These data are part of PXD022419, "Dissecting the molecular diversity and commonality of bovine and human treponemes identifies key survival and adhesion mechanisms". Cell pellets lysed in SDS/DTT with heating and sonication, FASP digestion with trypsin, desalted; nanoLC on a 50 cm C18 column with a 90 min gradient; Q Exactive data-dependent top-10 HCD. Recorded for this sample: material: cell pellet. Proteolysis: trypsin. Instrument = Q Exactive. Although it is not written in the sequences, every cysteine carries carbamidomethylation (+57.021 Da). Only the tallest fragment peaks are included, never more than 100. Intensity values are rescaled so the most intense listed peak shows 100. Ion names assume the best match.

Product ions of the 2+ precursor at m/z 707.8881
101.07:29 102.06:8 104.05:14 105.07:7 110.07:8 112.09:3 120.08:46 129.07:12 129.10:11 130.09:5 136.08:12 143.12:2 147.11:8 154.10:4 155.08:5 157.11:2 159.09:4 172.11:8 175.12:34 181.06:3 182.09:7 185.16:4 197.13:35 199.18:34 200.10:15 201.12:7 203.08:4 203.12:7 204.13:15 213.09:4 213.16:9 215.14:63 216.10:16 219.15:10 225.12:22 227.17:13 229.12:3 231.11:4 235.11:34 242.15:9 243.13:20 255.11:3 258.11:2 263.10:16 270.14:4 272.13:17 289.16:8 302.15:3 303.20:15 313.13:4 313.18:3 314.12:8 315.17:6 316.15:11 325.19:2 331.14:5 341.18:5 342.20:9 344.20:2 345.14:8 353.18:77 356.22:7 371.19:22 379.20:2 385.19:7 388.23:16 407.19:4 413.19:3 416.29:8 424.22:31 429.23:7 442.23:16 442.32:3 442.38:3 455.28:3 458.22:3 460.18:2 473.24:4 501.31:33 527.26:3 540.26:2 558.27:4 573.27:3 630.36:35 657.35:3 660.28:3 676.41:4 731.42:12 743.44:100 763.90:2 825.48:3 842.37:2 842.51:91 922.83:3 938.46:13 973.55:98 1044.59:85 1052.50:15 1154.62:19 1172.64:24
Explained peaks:
175.12	y1
289.16	y2
388.23	y3
501.31	y4
630.36	y5
743.44	y6
842.51	y7
973.55	y8
1044.59	y9
1172.64	y10
243.13	b2
371.19	b3
442.23	b4
573.27	b5
157.11	y1-H2O
272.13	y2-NH3
825.48	y7-NH3
225.12	b2-H2O
353.18	b3-H2O
424.22	b4-H2O
102.06	a1
215.14	a2
172.11	internal QA-CO
185.16	internal VL-CO
200.10	internal QA
203.08	internal AM
203.12	internal MV-CO
213.16	internal VL
231.11	internal MV
242.15	internal IQ
302.15	internal AMV
313.18	internal IQA
331.14	internal QAM
342.20	internal VLE
344.20	internal MVL
356.22	internal LEI
455.28	internal VLEI
473.24	internal MVLE
104.05	imm(M)
112.09	imm(R-NH3)
Interpretation: EIQAMVLEIVNR
Probability: 0.99
Chemical formula: C61H107N17O19S
Calculated monoisotopic mass: 1413.7650 Da
Error: -2.4 ppm
Bond coverage: 10 of 11
From protein: Dicarboxylate/amino acid:cation symporter (HMPREF9195_02032, A0AA87NQA9)
Stretches of unproven order: E1-I2